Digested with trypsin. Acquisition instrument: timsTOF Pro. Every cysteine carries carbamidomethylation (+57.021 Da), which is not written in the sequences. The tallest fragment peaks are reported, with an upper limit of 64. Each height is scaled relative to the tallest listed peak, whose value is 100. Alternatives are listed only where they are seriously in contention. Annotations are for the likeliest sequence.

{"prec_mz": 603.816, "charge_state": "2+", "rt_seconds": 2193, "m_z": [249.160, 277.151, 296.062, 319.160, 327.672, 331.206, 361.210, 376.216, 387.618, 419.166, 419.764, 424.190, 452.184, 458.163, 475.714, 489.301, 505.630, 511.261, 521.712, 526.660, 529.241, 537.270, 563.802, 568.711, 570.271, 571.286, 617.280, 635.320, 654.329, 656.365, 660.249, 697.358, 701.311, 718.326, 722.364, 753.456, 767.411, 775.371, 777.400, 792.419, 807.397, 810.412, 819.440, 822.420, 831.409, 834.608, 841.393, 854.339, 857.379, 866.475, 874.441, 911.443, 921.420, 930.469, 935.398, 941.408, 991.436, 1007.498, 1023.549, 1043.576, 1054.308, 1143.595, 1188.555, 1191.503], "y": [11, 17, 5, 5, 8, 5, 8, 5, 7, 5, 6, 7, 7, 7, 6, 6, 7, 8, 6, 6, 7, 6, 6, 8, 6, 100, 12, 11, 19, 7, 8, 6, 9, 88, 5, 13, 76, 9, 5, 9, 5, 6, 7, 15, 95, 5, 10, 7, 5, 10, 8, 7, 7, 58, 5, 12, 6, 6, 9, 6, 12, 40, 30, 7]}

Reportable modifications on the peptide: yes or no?
Yes, it has oxidation on M5.

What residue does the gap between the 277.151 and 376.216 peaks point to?
The gap comes to 99.065. The residue that fits is valine (V), residue mass 99.068.

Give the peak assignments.
- 249.160: a2
- 277.151: b2
- 376.216: b3
- 489.301: b4
- 571.286: y5
- 701.311: y6-NH3
- 718.326: y6
- 767.411: y7-CH4SO
- 831.409: y7
- 866.475: y8-CH4SO
- 930.469: y8
- 1043.576: y9

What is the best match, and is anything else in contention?
YLVLM(+15.99)PNNAR, probability 99%

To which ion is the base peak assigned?
What appears at m/z 571.286 is y5, namely the last 5 residues (PNNAR), charge 1+.